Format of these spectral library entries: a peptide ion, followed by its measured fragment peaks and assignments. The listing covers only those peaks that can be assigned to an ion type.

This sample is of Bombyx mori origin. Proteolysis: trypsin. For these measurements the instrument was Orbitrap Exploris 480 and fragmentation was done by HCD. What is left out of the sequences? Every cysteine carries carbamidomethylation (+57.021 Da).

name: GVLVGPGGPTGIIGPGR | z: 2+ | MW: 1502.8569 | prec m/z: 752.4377
#Peak m/z, rel_int, Annotation
157.0970, 13, b(2)
175.1195, 17, y(1)
199.1809, 24, int II-CO
227.1759, 18, int II
232.1411, 31, y(2)
270.1819, 59, b(3)
386.2147, 22, y(4)
499.3009, 17, y(5)
539.8054, 37, y(12)²⁺
568.3162, 26, y(13)²⁺
669.4088, 12, y(7)
867.5068, 29, y(9)
924.5297, 14, y(10)
981.5517, 19, y(11)
1078.6034, 63, y(12)
1135.6238, 100, y(13)
//
Confidence in the match: very high